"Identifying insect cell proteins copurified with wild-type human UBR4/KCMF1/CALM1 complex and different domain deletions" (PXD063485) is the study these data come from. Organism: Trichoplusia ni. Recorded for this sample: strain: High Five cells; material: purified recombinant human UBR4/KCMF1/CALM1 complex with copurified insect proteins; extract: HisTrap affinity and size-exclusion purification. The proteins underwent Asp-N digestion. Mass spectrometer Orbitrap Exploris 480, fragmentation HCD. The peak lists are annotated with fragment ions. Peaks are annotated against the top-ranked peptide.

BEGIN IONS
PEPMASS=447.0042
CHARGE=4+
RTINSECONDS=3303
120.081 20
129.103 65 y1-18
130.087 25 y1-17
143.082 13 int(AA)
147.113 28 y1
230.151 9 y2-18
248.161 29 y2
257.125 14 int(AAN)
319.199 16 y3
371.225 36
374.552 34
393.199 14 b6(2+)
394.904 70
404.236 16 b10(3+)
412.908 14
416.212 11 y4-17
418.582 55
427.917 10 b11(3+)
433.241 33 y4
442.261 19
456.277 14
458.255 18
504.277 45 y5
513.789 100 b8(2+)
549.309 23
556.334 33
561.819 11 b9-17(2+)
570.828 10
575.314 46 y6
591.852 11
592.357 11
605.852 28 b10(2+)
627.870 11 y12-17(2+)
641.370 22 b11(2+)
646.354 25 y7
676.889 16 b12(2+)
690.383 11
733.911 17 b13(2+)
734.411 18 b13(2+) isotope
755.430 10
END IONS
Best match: DREIDRLKIAAANATK
Confidence: 0.99
PTMs: none
Molecular formula: C75H133N25O25
Share of listed intensity explained: 61%
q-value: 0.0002
Protein match: THO complex subunit 2 (LOC113508377, A0A7E5X1X0)
Position in protein: 896-911
Species: Trichoplusia ni